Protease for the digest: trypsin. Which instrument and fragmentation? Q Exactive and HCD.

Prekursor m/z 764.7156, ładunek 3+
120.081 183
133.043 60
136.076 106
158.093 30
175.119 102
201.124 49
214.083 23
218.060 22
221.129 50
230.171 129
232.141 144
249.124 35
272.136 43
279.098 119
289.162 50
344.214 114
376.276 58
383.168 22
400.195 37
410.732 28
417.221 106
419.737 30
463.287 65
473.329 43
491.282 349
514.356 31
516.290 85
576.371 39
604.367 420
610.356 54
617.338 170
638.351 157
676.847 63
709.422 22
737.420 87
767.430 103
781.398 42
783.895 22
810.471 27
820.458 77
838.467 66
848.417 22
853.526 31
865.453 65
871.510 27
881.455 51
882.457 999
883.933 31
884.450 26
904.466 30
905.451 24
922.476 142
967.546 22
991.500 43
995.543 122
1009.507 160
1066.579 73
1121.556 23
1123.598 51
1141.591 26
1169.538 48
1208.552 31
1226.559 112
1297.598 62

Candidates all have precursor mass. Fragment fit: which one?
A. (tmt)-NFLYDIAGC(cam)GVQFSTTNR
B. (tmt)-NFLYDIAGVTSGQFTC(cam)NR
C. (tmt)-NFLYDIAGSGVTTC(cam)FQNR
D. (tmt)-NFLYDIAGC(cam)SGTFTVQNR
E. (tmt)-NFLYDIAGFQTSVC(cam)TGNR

Candidate D. b and y ions matched in the spectrum: 14 for A, 13 for B, 14 for C, 19 for D and 13 for E.

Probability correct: 99%
Fragment ions: imm F 120.081; imm C(cam) 133.043; imm Y 136.076; y1-NH3 158.093; y1 175.119; internal TV 201.124; internal GC(cam) 218.060; internal TF-CO 221.129; whole tag 230.171; internal TF 249.124; y2-NH3 272.136; internal YD 279.098; y2 289.162; b1 344.214; y3-NH3 400.195; y3 417.221; a2 463.287; b2 491.282; y4 516.290; a3 576.371; b3 604.367; y5 617.338; b4 767.430; y7 865.453; b5 882.457; y8-H2O 904.466; y8-NH3 905.451; y8 922.476; a6 967.546; y9-H2O 991.500; b6 995.543; y9 1009.507; b7 1066.579; b8 1123.598; y10 1169.538; y11-H2O 1208.552; y11 1226.559; y12 1297.598